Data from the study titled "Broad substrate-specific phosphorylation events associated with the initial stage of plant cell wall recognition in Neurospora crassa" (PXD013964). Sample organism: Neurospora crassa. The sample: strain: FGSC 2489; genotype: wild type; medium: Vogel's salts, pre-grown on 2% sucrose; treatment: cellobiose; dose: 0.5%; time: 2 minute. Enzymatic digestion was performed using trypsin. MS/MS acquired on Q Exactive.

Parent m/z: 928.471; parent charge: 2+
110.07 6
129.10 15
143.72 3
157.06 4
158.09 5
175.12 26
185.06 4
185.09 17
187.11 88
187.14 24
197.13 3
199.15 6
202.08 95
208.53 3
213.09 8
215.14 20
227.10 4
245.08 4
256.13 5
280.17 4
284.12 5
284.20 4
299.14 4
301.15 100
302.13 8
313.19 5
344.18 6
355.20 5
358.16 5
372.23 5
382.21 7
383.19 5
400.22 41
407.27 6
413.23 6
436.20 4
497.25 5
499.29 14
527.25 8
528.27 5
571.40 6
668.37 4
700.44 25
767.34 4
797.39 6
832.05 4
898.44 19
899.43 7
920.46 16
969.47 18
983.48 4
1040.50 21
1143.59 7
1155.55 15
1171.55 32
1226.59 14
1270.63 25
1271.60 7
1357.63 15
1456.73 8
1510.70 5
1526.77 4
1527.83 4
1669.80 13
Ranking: {"SNVVVMAATNRPNSIDPA": 0.99}
Calculated monoisotopic mass: 1854.9258 Da
Share of listed intensity explained: 57%
Neutral mass: 1854.927 Da
Termini: one end was not made by the enzyme
Order not shown by the fragments: S1-N2, A7-T9, N10-R11, P12-I15, P17-A18
Peak assignments: 187.11 [y2+], 302.13 [y3+], 983.48 [y9+], 1226.59 [y12+], 1357.63 [y13+], 1456.73 [y14+], 202.08 [b2+], 301.15 [b3+], 400.22 [b4+], 499.29 [b5+], 1143.59 [b11+], 1669.80 [b16+], 185.06 [b2-NH3+], 284.12 [b3-NH3+], 382.21 [b4-H2O+], 383.19 [b4-NH3+], 969.47 [b10-H2O+], 372.23 [a4+], 185.09 [DP-CO internal], 199.15 [VV internal], 213.09 [DP internal], 299.14 [PNS internal], 313.19 [NVV internal], 527.25 [PNSID internal]